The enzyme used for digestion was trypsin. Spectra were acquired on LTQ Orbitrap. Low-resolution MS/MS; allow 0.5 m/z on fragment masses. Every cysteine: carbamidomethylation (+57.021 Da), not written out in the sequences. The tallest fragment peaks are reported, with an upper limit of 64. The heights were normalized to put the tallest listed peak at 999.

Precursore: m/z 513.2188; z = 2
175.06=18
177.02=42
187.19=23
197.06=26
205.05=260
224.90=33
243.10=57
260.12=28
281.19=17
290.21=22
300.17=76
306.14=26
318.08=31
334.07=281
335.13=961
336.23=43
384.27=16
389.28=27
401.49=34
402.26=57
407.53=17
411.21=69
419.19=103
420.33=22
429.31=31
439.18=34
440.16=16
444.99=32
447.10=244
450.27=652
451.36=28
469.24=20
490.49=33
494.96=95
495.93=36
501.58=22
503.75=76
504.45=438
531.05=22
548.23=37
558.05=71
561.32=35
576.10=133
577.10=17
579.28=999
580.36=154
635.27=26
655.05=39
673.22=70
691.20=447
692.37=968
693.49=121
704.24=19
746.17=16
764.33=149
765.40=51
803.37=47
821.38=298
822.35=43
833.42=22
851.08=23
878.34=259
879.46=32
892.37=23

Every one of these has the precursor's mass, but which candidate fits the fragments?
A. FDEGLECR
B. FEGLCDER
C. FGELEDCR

The peptide is FGELEDCR (C). The matched b and y ions number 8 for A, 10 for B and 16 for C.

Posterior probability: 99%
Annotation:
579.28,y4
692.37,y5
335.13,y2
450.27,y3
691.20,b6
504.45,p-H2O(2+)
821.38,y6
334.07,b3
205.05,b2
878.34,y7
447.10,b4
580.36,y4 isotope
576.10,b5
693.49,y5 isotope
419.19,a4
673.22,b6-H2O
803.37,y6-H2O
822.35,y6 isotope
177.02,a2
561.32,y4-H2O
879.46,y7 isotope
318.08,y2-NH3
429.31,b4-H2O
451.36,y3 isotope
306.14,a3
187.19,b2-H2O
833.42,b7-H2O
175.06,y1
577.10,b5 isotope